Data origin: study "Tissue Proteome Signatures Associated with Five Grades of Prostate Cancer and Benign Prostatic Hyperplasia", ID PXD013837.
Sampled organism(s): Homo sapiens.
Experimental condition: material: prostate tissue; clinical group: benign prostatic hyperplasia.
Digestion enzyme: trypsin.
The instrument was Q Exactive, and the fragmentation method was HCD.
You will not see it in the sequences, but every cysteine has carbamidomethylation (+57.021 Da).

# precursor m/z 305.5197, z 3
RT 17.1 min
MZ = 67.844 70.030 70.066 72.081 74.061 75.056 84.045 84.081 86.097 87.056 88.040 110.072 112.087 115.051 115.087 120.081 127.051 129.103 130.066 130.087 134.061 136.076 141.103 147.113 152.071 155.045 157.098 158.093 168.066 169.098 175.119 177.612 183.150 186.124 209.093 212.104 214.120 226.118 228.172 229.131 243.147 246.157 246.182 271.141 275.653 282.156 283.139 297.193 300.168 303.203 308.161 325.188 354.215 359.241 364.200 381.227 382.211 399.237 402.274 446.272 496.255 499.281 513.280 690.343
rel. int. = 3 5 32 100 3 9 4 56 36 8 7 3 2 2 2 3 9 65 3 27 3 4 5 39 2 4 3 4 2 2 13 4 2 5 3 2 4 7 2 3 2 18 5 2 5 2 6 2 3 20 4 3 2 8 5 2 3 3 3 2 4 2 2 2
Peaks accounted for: 72.08 = immonium V; 74.06 = y1++; 84.08 = immonium K-NH3; 87.06 = immonium N; 129.10 = y1-H2O+; 130.09 = y1-NH3+; 147.11 = y1+; 155.05 = b2-NH3+; 228.17 = y2-H2O+; 246.18 = y2+; 271.14 = internal NVG; 282.16 = b3-H2O+; 283.14 = b3-NH3+; 300.17 = b3+; 303.20 = y3+; 381.23 = b4-H2O+; 382.21 = b4-NH3+; 399.24 = b4+; 402.27 = y4+; 496.26 = b5-NH3+; 513.28 = b5+
Possible peptides:
#1 GNKVNVGVK, confident, 98%
Mods: none | Formula: C39H71N13O12 | Monoisotopic mass: 913.5345 Da | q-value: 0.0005 | Source protein: Calponin-1 (CNN1, P51911) | Measured neutral mass: 913.537 Da | Order not fixed by the main ion series: G1-K3